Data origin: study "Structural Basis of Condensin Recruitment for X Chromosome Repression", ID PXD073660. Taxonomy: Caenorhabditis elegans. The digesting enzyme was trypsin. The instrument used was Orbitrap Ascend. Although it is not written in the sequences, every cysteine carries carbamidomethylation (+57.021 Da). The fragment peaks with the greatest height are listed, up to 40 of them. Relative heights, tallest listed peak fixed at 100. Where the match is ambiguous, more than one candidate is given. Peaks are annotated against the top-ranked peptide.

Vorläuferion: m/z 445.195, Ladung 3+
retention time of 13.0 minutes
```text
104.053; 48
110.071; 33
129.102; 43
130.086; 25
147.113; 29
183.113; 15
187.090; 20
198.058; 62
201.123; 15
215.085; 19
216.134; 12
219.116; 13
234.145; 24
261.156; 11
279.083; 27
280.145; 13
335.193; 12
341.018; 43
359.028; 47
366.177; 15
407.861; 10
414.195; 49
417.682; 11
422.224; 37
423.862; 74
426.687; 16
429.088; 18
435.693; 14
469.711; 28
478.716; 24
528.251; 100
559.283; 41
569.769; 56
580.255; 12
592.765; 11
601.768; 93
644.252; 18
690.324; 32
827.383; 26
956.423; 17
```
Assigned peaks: y9++ (528.25), y10++ (601.77), p-CH4SO+++ (423.86), y10-CH4SO++ (569.77), y7++ (414.20), Imm-M (104.05), y1-H2O (129.10), y5 (559.28), y4 (422.22), Imm-H (110.07), y6 (690.32), y1 (147.11), y8-H2O++ (469.71), b2 (279.08), y7 (827.38), y1-NH3 (130.09), y8++ (478.72), y2 (234.15), b2-CH4SO (215.09), b5 (644.25), y8 (956.42), internal VEH (366.18), y5++ (280.15), b5-CH4SO (580.26), y2-H2O (216.13), y3 (335.19), y10-H2O++ (592.77)
ID: MM[Oxidation]VEHMHSTSK
Certainty: 70%
Other contenders: M[Oxidation]MVEHMHSTSK (25%)
Same sequence; the site is what is uncertain.
From protein: Condensin complex subunit 1 (dpy-28, Q9U2M1)